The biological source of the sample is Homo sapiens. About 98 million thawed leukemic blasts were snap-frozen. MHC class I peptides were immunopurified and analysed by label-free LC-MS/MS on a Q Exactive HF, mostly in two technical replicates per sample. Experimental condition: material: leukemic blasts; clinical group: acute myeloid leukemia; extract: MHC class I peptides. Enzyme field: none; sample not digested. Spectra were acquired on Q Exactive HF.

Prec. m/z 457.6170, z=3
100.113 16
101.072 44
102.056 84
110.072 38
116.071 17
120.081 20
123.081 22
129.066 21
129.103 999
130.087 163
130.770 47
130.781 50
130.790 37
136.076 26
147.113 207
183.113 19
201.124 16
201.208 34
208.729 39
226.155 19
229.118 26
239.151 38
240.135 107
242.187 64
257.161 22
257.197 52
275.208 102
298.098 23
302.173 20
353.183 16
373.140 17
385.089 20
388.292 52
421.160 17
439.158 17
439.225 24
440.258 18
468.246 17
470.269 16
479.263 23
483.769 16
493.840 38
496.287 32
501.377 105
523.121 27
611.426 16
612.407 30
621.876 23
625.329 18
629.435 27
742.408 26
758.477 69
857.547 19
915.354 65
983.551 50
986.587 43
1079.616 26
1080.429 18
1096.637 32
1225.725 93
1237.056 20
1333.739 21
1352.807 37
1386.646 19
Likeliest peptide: KQKEVEQLIKK
Probability: 0.99
Mods: none
Calculated monoisotopic mass: 1369.8293 Da
Matched intensity: 71%
Bonds covered: 10 of 10
Protein: Proteasome subunit alpha type-4 (PSMA4, P25789)
Precursor neutral mass: 1369.829 Da
Residues the ladder does not order: none
Assignments: y1 at 147.11; y2 at 275.21; y3 at 388.29; y4 at 501.38; y5 at 629.44; y6 at 758.48; y7 at 857.55; y8 at 986.59; y10(2+) at 621.88; b2 at 257.16; b6 at 742.41; b8 at 983.55; b9 at 1096.64; y1-H2O at 129.10; y1-NH3 at 130.09; y2-H2O at 257.20; y5-NH3 at 612.41; y10-NH3 at 1225.73; b2-H2O at 239.15; b2-NH3 at 240.14; b4-H2O at 496.29; b8-NH3(2+) at 483.77; b9-NH3 at 1079.62; imm Q at 101.07; imm E at 102.06